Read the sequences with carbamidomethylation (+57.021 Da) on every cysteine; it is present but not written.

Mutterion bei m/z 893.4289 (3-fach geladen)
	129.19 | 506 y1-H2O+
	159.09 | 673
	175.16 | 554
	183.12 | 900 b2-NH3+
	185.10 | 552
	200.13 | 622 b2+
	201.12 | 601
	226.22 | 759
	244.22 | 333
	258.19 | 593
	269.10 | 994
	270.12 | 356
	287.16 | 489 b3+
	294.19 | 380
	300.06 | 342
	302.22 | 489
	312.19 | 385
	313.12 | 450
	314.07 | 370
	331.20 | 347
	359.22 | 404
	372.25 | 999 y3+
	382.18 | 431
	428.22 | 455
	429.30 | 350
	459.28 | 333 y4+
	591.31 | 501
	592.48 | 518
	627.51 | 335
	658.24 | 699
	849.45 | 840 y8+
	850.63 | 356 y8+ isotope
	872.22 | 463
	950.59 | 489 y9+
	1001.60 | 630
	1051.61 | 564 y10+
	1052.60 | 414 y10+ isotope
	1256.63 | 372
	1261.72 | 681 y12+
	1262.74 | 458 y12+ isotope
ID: AQSLPSDQPTGTFSPLTTSDTSSPQK (prob. 0.90)
Calculated mass: 2677.2719 Da
Share of listed intensity explained: 36%
Bond coverage: 8 of 25
Source protein: non-specific serine/threonine protein kinase (Pak6, A0ABK0LCF1)
Protein positions: 306-331
Taxon: Rattus norvegicus
Precursor neutral mass: 2677.265 Da

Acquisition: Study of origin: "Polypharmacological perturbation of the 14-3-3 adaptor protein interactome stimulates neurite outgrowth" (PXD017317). This sample is of Rattus norvegicus origin. The sample: material: cortical neuron lysate; time: 7 days in vitro; extract: GST-14-3-3 epsilon pull-down. Proteolytic enzyme: trypsin. Which instrument? Orbitrap Fusion. Expect fragment mass errors of up to 0.5 m/z.